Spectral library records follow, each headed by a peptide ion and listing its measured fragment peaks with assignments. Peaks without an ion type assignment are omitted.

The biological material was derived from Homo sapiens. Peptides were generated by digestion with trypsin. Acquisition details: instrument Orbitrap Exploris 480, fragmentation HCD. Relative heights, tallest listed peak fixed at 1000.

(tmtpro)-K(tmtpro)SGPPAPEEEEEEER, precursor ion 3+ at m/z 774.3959
- 112.087	105 imm(R-NH3)
- 158.092	139 y1-NH3
- 175.119	768 y1
- 227.102	153 internal PE
- 241.082	92 internal EE-H2O
- 259.093	107 internal EE
- 287.135	81 y2-NH3
- 304.161	509 y2
- 305.214	276 tag ion
- 356.144	167 internal PEE
- 369.261	147 b1²⁺
- 412.778	148 b2²⁺
- 433.204	178 y3
- 441.288	837 b3²⁺
- 485.188	86 internal PEEE
- 489.814	154 b4²⁺
- 562.246	258 y4
- 573.859	467 b6²⁺
- 588.238	101 y9²⁺
- 686.908	102 b8²⁺
- 691.290	217 y5
- 737.517	110 b1
- 815.951	115 b10²⁺
- 820.330	238 y6
- 881.567	84 b3
- 949.374	308 y7
- 1078.417	120 y8
- 1146.711	80 b6
- 1175.469	1000 y9
- 1246.511	170 y10
- 1343.559	497 y11
- 1440.613	375 y12
- 1497.629	247 y13
- 1584.666	455 y14
Estimated confidence: confident, 99%